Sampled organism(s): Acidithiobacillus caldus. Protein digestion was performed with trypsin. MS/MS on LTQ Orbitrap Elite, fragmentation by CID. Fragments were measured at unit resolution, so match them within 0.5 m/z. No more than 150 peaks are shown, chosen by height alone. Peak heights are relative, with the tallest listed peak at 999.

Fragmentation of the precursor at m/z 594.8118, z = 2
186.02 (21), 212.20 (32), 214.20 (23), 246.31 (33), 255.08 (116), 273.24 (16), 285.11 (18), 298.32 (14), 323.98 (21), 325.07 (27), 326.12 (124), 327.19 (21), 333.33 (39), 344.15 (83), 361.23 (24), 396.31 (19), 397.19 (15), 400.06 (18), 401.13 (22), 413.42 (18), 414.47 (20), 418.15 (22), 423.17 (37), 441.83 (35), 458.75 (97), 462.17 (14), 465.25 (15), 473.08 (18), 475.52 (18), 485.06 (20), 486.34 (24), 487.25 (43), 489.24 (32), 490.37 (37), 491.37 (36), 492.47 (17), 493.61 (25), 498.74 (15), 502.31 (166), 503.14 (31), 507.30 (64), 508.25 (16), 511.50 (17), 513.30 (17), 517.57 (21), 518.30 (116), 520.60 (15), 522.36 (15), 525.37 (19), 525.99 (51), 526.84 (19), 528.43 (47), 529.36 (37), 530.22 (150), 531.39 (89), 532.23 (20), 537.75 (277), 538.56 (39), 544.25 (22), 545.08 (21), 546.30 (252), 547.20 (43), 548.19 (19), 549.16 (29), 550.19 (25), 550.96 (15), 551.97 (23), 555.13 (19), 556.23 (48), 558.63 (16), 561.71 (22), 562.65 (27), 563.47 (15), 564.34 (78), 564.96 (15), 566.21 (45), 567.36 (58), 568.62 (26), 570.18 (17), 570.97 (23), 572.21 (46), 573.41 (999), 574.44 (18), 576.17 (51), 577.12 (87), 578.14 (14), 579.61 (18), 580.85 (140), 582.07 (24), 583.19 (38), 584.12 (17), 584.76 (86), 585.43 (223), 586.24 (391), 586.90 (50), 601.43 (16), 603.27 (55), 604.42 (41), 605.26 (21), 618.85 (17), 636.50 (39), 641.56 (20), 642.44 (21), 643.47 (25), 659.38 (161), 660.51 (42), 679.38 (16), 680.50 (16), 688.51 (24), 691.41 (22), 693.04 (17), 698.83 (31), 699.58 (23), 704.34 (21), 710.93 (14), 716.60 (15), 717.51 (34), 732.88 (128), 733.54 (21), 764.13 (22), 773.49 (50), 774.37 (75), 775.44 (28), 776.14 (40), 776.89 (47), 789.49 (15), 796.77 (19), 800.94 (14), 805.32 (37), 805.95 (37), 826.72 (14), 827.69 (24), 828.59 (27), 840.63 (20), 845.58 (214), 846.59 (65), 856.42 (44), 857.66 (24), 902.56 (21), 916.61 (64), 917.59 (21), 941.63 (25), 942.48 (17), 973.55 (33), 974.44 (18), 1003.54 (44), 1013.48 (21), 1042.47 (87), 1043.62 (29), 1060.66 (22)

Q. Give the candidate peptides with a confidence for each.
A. (+43.01)-AASAWIGRGEK, 90%

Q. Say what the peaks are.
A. y_4 489.24, y_5 546.30, y_6 659.38, y_7 845.58, y_8 2+ 458.75, y_9 1003.54, y_10 2+ 537.75, b_2 186.02, b_4 344.15, b_5 530.22, b_8 856.42, b_10 1042.47, b_3-H2O 255.08, b_4-H2O 326.12, y_9 2+ or a_5 502.31, prec-H2O 2+ 586.24, y_5 iso1 547.20, y_6 iso1 660.51, y_7 iso1 846.59, b_10 iso1 1043.62

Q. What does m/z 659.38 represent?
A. Assignment for m/z 659.38: y_6, i.e. the last 6 residues (IGRGEK), charge 1+.

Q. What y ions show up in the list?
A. y4, y5, y6, y7, y8, y9 and y10.

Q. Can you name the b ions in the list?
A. b2, b4, b5, b8 and b10.

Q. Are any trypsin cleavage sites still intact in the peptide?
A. 1, namely after R8.